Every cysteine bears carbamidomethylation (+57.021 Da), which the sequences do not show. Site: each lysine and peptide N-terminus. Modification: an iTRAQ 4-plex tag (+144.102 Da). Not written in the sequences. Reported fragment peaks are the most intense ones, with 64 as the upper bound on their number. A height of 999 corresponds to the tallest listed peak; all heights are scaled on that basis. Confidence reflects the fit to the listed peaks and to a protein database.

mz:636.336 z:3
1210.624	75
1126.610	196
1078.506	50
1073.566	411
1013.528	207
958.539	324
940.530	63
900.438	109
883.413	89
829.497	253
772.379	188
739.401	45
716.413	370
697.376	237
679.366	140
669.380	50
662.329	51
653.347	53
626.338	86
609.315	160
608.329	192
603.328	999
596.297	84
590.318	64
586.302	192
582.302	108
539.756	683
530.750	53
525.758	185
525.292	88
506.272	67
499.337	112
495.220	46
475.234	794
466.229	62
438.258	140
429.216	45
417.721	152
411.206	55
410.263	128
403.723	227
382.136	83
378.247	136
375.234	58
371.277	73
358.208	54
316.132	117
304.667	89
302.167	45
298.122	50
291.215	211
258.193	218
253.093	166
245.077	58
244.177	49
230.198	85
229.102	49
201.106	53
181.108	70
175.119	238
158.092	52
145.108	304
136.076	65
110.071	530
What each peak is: y1 +R 175.119, y3 +SI 375.234, y4 +M 506.272, y5 +P 603.328, y5++ 302.167, y6 +I 716.413, y7 +I 829.497, y8 +E 958.539, y9 +D 1073.566, y10 +H 1210.624, b1 +V 244.177, b3 +GH 438.258, b4 +S 525.292, b5 +T 626.338, b6 +A 697.376, b7++ +H 417.721, b8++ +D 475.234, b9 +E 1078.506, b9++ 539.756, b10++ +I 596.297, y1-NH3 158.092, y3-NH3 358.208, y5-NH3 586.302, y8-H2O 940.530, b5-H2O 608.329, b5-H2O++ 304.667, b6-H2O 679.366, b8-H2O++ 466.229, b9-H2O++ 530.750, a3 410.263, a6 669.380, internal PM-CO 201.106, internal PM 229.102, internal DE 245.077, internal HD 253.093, internal PMS-H2O 298.122, internal PMS 316.132, internal HDE 382.136, internal IPMS 429.216, internal HDEI 495.220, imm H 110.071, tag ion 145.108
Suggested sequence: VGHSTAHDEIIPMSIR
How sure: 0.99
Modified residues: only the fixed ones; Elemental formula: C79[13C]3H135N24[15N]O25S; Theoretical neutral mass: 1905.9853 Da; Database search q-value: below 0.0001; Organism: Mus musculus; Order not fixed by the main ion series: G2-H3, S14-I15

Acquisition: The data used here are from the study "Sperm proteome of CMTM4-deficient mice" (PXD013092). Sample source (organism): Mus musculus. Sample conditions: material: sperm; itraq mix: Cmtm4 knockout and wild type. Enzyme used for proteolysis: trypsin. MS used: Q Exactive.